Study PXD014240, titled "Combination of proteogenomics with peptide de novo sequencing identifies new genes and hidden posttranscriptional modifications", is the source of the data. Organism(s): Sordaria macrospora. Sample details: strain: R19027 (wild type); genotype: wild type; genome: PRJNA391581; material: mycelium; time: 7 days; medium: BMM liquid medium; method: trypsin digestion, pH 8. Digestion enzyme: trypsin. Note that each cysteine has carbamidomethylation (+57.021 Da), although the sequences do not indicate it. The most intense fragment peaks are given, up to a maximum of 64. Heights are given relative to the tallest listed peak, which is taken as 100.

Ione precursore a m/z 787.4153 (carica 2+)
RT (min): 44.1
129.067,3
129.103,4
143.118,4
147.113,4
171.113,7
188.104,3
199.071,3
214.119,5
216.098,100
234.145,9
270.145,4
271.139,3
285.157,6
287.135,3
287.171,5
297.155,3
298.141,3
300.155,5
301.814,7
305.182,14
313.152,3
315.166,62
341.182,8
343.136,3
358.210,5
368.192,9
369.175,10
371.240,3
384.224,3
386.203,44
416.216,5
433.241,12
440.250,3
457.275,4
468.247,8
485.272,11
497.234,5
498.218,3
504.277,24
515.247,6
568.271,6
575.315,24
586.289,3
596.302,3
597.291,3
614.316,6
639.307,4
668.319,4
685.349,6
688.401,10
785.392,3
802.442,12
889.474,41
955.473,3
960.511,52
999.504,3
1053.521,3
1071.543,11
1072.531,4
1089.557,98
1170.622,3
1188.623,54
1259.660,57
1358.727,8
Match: TNVAVEASNLAAQASK [99%]
Chemical formula: C65H112N20O25
Mass error: +3.4 ppm
Bonds covered: 14 of 15
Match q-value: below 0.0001
From protein: Uncharacterized protein (SMACR_05340, A0A8S8ZSR6)
Organism: Sordaria macrospora
Measured neutral mass: 1572.816 Da
Cleavage: one end was not made by the enzyme
Order taken from the database: T1-N2
Assigned peaks: 129.10 y1-H2O, 143.12 VA-CO internal, 147.11 y1, 171.11 VA internal, 188.10 a2, 199.07 b2-NH3, 214.12 NV internal, 216.10 b2, 234.15 y2, 271.14 AAQ internal, 285.16 NVA internal, 287.14 QAS internal, 287.17 a3, 297.16 b3-H2O, 298.14 b3-NH3, 300.16 AVE internal, 305.18 y3, 315.17 b3, 358.21 a4, 368.19 b4-H2O, 369.18 b4-NH3, 384.22 NVAV internal, 386.20 b4, 416.22 y4-NH3, 433.24 y4, 457.28 a5, 468.25 b5-NH3, 485.27 b5, 504.28 y5, 575.32 y6, 596.30 b6-H2O, 597.29 b6-NH3, 614.32 b6, 668.32 b7-NH3, 685.35 b7, 688.40 y7, 802.44 y8, 889.47 y9, 960.51 y10, 999.50 b10, 1053.52 b11-NH3, 1071.54 y11-H2O, 1072.53 y11-NH3, 1089.56 y11, 1170.62 y12-H2O, 1188.62 y12, 1259.66 y13, 1358.73 y14